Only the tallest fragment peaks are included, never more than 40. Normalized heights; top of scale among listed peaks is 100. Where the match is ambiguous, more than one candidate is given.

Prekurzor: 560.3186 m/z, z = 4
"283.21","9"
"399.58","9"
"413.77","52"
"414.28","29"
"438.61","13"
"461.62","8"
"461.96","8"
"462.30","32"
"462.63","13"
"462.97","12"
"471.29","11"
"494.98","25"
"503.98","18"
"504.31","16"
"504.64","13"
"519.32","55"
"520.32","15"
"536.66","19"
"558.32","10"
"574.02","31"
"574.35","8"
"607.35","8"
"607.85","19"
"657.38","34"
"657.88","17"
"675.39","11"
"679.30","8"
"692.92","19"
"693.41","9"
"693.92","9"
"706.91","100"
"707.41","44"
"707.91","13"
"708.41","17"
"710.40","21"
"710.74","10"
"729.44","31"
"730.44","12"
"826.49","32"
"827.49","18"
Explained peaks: y5 = 519.32 | y7 +PL = 729.44 | y8 +P = 826.49 | y8++ = 413.77 | b9++ = 558.32 | b10++ +V = 607.85 | b11++ +V = 657.38 | b12++ +V = 706.91 | b15+++ +PPL = 574.02 | y5 M+1 = 520.32 | y7 M+1 = 730.44 | y8 M+1 = 827.49
Sequence: RSELERESKVVVPPLPGKAF [90%]
Modified residues: none
Chemical formula: C101H168N28O29
Monoisotopic mass: 2237.2532 Da
Precursor mass error: -3.5 ppm
Explained intensity: 49%
Cleavages seen: 6 of 19
Protein: Sorting nexin-3 (SNX3, O60493)
Protein positions: 78-97
Species: Homo sapiens
Stretches of unproven order: R1-K9, P14-L15, P16-F20

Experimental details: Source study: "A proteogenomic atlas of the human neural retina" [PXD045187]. The sample material stems from Homo sapiens. Sample details: material: neural retina; clinical group: healthy (no visual impairment). The protein sample was treated with chymotrypsin for digestion. MS instrument: timsTOF Pro 2. The fragment scans are low resolution (about ±0.5 m/z).